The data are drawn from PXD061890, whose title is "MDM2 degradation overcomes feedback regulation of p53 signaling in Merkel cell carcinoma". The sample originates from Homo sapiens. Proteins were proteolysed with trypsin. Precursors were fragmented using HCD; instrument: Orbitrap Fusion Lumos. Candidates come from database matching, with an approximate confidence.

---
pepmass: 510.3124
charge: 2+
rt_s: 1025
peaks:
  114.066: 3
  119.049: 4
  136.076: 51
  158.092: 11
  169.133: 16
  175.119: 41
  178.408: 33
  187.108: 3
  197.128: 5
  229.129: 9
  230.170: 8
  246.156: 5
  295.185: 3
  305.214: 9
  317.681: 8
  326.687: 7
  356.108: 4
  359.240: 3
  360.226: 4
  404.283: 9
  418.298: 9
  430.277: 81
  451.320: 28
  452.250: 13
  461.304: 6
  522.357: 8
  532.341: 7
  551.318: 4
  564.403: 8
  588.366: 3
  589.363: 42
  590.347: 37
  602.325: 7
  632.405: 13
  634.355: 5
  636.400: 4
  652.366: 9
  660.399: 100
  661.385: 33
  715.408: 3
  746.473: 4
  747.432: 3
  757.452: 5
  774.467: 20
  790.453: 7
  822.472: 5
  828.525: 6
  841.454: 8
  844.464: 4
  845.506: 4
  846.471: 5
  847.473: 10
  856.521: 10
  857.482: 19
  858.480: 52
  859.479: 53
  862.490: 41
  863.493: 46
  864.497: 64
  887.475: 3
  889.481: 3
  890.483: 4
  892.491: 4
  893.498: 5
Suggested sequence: (tmtpro)-LGDALAR [favoured, 65%]; else (tmtpro)-IGDAIAR [outside chance, 35%]
The I/L forms fit the peaks equally well.
Measured neutral mass: 1018.610 Da
Assignments (top candidate):
158.092 y1-NH3
175.119 y1
229.129 y2-NH3
246.156 y2
305.214 tag ion
359.240 y3
418.298 b1
430.277 y4
590.347 b3
602.325 y6
661.385 b4
746.473 a5
774.467 b5
845.506 b6